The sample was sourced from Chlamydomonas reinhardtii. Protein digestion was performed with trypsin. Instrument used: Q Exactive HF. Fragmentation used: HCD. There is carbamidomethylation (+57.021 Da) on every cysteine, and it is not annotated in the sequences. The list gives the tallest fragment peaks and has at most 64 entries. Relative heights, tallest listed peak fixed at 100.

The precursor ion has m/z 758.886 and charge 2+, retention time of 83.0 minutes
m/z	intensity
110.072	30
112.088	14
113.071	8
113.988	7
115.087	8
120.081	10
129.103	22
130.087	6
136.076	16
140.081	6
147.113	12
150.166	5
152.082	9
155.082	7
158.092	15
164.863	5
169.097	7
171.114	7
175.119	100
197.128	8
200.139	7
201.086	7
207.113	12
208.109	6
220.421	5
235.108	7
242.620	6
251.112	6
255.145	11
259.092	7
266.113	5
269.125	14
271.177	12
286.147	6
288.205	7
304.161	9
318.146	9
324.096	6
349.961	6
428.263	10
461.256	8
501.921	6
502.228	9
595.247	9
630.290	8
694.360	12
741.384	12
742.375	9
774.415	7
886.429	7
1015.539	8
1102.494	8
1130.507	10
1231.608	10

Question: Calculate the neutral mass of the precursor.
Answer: It comes to 1515.757 Da, via (m/z − 1.00728) × 2.

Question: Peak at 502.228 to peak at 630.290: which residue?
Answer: Spacing 128.062 -> glutamine (Q), residue mass 128.059.

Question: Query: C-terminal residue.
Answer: R (arginine).

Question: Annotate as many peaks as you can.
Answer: [(175.12, "y1"), (288.21, "y2"), (774.42, "y6"), (1015.54, "y8"), (1231.61, "y10"), (694.36, "y11^2"), (286.15, "b2"), (502.23, "b4"), (630.29, "b5"), (1130.51, "b9"), (158.09, "y1-NH3"), (271.18, "y2-NH3"), (269.13, "b2-NH3"), (112.09, "immonium R-NH3")]

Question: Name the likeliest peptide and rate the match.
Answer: ERTDQLEEEVLR
Conf.: 99%
Close rivals: none

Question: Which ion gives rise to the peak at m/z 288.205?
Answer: mz=288.205; ion=y2; description=the last 2 residues (LR), charge 1+

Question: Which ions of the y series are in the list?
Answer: y1, y2, y6, y8, y10 and y11.

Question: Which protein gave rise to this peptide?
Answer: Uncharacterized protein (CHLRE_02g091900v5, A0A2K3E1D8), residues 795 to 806.

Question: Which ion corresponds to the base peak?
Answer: mz=175.119; ion=y1; description=the last residue (R), charge 1+